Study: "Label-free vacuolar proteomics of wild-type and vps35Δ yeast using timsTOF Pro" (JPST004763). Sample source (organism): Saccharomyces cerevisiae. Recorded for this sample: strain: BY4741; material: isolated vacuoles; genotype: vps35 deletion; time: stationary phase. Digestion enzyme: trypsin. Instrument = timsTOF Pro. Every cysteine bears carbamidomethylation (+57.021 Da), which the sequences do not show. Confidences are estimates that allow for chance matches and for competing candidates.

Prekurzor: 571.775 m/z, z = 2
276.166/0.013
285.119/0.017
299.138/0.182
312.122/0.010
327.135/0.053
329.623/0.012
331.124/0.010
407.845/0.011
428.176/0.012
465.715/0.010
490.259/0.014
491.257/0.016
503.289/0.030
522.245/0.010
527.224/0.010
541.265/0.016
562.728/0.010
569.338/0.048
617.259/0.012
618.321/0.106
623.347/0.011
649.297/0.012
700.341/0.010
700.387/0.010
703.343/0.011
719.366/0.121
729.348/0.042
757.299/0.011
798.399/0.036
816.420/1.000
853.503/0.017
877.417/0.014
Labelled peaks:
- y7+, 816.420
- a2+, 299.138
- y6+, 719.366
- y5+, 618.321
- b2+, 327.135
- y7-H2O+, 798.399
- y4+, 503.289
- int PTDNI, 541.265
- y2+, 276.166
- int PTDN, 428.176
- int TDN, 331.124
Peptide call: YYPTDNITR
Assignment confidence: 99%
Other candidates: n/a
Monoisotopic mass: 1141.5404 Da | Backbone bonds with an ion: 5 of 8 | Protein match: Sulfite efflux pump SSU1 (SSU1, P41930) | Species: Saccharomyces cerevisiae